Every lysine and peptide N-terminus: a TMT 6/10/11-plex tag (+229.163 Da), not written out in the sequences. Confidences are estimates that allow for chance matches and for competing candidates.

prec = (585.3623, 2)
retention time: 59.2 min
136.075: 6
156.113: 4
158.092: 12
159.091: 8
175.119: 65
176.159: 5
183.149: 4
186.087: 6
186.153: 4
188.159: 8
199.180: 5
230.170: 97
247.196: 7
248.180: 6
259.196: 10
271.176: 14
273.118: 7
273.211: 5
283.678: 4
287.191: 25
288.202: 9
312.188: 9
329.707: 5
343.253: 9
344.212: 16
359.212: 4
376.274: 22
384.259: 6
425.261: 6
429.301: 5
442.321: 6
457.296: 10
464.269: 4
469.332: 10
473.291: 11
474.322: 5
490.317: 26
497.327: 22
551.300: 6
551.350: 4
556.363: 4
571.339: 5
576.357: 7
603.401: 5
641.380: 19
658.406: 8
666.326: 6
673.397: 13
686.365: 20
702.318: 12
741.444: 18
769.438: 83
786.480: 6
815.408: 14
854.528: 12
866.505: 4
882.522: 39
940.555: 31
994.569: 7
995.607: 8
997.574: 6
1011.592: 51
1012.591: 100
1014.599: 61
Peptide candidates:
#1 GPLSGQLLR (99%)
Calculated mass: 1168.7131 Da
Precursor mass error: -2.6 ppm
Matched intensity: 47%
Order taken from the database: S4-G5
Interpreted peaks:
136.075: 6 = ?
156.113: 4 = ?
158.092: 12 = y1-NH3
159.091: 8 = ?
175.119: 65 = y1
176.159: 5 = ?
183.149: 4 = ?
186.087: 6 = ?
186.153: 4 = ?
188.159: 8 = ?
199.180: 5 = ?
230.170: 97 = cleaved tag
247.196: 7 = ?
248.180: 6 = ?
259.196: 10 = a1
271.176: 14 = y2-NH3
273.118: 7 = SGQ internal
273.211: 5 = ?
283.678: 4 = ?
287.191: 25 = b1
288.202: 9 = y2
312.188: 9 = ?
329.707: 5 = ?
343.253: 9 = ?
344.212: 16 = ?
359.212: 4 = ?
376.274: 22 = ?
384.259: 6 = y3-NH3
425.261: 6 = ?
429.301: 5 = ?
442.321: 6 = ?
457.296: 10 = ?
464.269: 4 = ?
469.332: 10 = a3
473.291: 11 = ?
474.322: 5 = ?
490.317: 26 = ?
497.327: 22 = b3
551.300: 6 = ?
551.350: 4 = ?
556.363: 4 = ?
571.339: 5 = ?
576.357: 7 = precursor-H2O^2+
603.401: 5 = ?
641.380: 19 = b5
658.406: 8 = ?
666.326: 6 = ?
673.397: 13 = y6
686.365: 20 = ?
702.318: 12 = ?
741.444: 18 = a6
769.438: 83 = b6
786.480: 6 = y7
815.408: 14 = ?
854.528: 12 = a7
866.505: 4 = y8-NH3
882.522: 39 = b7
940.555: 31 = ?
994.569: 7 = ?
995.607: 8 = b8
997.574: 6 = ?
1011.592: 51 = ?
1012.591: 100 = ?
1014.599: 61 = ?

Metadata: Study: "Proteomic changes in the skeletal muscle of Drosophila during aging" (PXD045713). Sample species: Drosophila melanogaster. The study asks how the skeletal muscle proteome of Drosophila changes with age, as part of work on the ubiquitin-conjugating enzyme UBE2D/eff in proteostasis. Thoraces from young (1-week) and old (8-week) male w1118 flies (5 biological replicates each) were TMT-labelled, pooled and fractionated, so every run holds all samples. Recorded for this sample: run type: fraction series; strain: w1118; material: thorax (skeletal muscle), male; mixed conditions: age 1 week and 8 weeks; fraction: 4. Enzyme: trypsin. Fragmentation by HCD; spectra measured on Orbitrap Fusion.